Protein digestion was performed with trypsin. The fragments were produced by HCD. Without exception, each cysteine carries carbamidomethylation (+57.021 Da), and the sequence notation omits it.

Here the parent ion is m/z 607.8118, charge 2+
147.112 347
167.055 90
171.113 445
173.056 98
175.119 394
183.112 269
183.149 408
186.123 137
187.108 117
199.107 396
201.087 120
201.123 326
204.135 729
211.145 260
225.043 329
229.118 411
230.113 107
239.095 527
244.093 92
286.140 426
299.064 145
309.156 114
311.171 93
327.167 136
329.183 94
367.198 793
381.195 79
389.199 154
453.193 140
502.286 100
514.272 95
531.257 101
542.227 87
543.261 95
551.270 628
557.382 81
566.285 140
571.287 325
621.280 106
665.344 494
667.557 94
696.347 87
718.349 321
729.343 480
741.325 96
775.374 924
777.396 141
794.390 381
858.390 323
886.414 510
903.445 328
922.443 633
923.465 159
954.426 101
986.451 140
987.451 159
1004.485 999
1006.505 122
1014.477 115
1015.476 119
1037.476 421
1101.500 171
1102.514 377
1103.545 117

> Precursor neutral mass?
1213.609 Da. Working: subtract the proton mass 1.00728 from the m/z, then multiply by 2.

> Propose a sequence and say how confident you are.
  LPTQGFGFYGK: 99%

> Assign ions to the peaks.
* 1004.485 = y9+
* 775.374 = y7+
* 367.198 = y3+
* 204.135 = y2+
* 551.270 = y10++
* 886.414 = y8-NH3+
* 171.113 = int(PT-CO)
* 183.149 = a2+
* 199.107 = int(PT)
* 147.112 = y1+
* 903.445 = y8+
* 571.287 = y5+
* 718.349 = y6+
* 211.145 = b2+
* 987.451 = y9-NH3+
* 186.123 = y2-H2O+
* 327.167 = int(PTQ)
* 187.108 = y2-NH3+
* 309.156 = int(PTQ-H2O)
* 230.113 = int(TQ)
* 531.257 = int(PTQGF)
* 514.272 = y4+